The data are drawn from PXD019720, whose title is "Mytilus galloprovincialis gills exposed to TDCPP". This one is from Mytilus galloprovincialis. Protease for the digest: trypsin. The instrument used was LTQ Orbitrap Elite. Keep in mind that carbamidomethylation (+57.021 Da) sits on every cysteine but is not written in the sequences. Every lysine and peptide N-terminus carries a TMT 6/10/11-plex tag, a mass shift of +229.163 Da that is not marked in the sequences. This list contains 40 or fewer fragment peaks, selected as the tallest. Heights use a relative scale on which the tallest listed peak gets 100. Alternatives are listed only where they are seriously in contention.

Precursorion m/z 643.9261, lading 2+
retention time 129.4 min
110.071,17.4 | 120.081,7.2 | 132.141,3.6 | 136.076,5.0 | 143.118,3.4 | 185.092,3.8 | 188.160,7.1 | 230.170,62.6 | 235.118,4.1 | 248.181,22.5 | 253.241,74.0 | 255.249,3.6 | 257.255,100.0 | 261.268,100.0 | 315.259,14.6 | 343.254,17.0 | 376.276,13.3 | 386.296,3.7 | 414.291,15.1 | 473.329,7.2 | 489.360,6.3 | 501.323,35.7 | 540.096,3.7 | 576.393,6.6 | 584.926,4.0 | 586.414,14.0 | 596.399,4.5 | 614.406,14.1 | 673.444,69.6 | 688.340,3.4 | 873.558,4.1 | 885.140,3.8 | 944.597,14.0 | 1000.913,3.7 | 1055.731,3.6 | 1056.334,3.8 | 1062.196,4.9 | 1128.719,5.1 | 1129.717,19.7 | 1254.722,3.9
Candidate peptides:
* IASIPSIK: 0.99
Modified residues: only the fixed ones
Molecular formula: C54[13C]8H109N11[15N]2O15
Calculated mass: 1285.8375 Da
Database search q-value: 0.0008
Observed mass: 1285.838 Da
Stretches of unproven order: none
Fragment annotation: tag ion 230.170 | a1 315.259 | b1 343.254 | y1 376.276 | a2 386.296 | b2 414.291 | a3 473.329 | y2 489.360 | b3 501.323 | y3 576.393 | a4 586.414 | b4-18 596.399 | b4 614.406 | y4 673.444 | y6 873.558 | y7 944.597